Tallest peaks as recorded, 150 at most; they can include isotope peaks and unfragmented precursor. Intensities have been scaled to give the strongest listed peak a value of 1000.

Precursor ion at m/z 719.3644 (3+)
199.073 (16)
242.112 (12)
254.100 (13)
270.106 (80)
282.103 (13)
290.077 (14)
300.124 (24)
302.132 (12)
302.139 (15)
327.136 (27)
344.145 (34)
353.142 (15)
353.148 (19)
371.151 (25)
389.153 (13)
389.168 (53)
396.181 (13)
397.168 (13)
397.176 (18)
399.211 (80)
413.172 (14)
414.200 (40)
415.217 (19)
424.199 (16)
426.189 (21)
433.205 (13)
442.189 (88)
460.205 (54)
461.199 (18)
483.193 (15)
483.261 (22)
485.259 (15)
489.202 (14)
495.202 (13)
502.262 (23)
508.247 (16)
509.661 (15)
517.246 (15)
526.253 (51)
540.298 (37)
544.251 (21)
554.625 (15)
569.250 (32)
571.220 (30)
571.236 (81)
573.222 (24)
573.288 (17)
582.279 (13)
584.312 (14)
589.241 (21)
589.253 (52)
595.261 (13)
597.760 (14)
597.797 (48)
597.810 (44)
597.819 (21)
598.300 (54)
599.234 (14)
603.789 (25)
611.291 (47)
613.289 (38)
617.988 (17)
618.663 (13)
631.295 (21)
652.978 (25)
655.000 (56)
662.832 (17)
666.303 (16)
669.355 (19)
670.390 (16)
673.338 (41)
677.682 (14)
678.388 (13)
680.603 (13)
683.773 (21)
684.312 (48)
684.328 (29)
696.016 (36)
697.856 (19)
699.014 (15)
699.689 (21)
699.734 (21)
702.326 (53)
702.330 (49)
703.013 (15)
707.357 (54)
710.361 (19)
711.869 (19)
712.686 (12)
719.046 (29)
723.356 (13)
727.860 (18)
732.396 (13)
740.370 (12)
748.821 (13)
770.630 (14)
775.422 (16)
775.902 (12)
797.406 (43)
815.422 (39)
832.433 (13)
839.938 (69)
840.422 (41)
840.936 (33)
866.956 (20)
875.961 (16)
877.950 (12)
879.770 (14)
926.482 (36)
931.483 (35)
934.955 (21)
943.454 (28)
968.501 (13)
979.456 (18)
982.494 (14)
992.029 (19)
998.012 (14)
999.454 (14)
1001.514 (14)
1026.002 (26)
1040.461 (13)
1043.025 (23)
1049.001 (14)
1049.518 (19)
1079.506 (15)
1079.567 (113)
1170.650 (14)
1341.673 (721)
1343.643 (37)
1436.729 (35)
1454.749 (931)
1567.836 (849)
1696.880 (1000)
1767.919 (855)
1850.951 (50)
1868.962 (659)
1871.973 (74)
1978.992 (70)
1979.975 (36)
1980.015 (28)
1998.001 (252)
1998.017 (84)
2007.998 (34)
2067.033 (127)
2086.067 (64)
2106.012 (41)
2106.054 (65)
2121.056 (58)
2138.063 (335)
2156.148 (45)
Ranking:
#1 ASETAELIFDNVRVPDSHR, very strong, 99%
Formula: C92H146N28O32
Theoretical neutral mass: 2155.0658 Da
Error: +2.6 ppm
Share of listed intensity explained: 69%
Bond coverage: 14 of 18
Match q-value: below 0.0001
Order taken from the database: V12-R13, P15-D16, S17-R19
Annotation: 270.106 -> b3-H2O, 371.151 -> b4-H2O, 389.168 -> b4, 399.211 -> y3, 415.217 -> int TAEL, 442.189 -> b5-H2O, 460.205 -> b5, 483.261 -> y8^2, 540.298 -> y9^2, 571.236 -> b6-H2O, 589.241 -> b6, 597.797 -> y10^2, 598.300 -> y10^2 M+1, 611.291 -> y5, 662.832 -> y11-NH3^2, 684.312 -> b7-H2O, 702.330 -> b7, 710.361 -> y6, 775.422 -> y13-H2O^2, 775.902 -> y13-NH3^2, 797.406 -> b8-H2O, 815.422 -> b8, 839.938 -> y14-H2O^2, 840.422 -> y14-NH3^2, 875.961 -> y15-NH3^2, 926.482 -> y16-NH3^2, 982.494 -> b18-H2O^2, 1043.025 -> y18^2, 1079.567 -> y9, 1341.673 -> y11, 1436.729 -> y12-H2O, 1454.749 -> y12, 1567.836 -> y13, 1696.880 -> y14, 1767.919 -> y15, 1850.951 -> y16-H2O, 1868.962 -> y16, 1998.001 -> y17, 2067.033 -> y18-H2O

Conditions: Taxon: Chryseobacterium nematophagum. The sample: material: culture supernatant (secreted proteins); genotype: wild type; time: overnight culture; extract: TCA precipitation. Digest: trypsin. Which instrument? timsTOF HT.